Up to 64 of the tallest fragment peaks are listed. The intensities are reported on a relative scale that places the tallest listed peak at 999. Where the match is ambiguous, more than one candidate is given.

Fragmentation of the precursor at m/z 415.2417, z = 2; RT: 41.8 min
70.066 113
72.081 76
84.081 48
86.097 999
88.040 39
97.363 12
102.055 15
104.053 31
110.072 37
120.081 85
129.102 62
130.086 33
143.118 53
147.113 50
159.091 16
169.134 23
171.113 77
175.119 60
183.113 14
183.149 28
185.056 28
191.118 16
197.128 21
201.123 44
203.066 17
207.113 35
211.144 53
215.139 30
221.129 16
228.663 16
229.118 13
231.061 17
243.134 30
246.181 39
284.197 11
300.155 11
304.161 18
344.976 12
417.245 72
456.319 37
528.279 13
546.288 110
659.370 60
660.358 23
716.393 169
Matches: {"LGLEIER": "firm"}
Formula: C36H64N10O12
Precursor mass error: -2.0 ppm
Share of listed intensity explained: 62%
Precursor neutral mass: 828.469 Da
Fragment assignments:
immonium L/I 86.097
immonium E 102.055
a2 143.118
b2 171.113
y1 175.119
internal LE-28 215.139
internal LE 243.134
b3 284.197
internal GLE 300.155
y2 304.161
y3 417.245
y4-18 528.279
y4 546.288
y5 659.370
y6 716.393

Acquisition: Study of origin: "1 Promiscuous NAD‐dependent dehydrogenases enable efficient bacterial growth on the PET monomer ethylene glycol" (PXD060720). The sample was taken from Paracoccus denitrificans SD1. Recorded for this sample: material: cells. The protease here was trypsin. Instrument and fragmentation method: Orbitrap Exploris 480, HCD.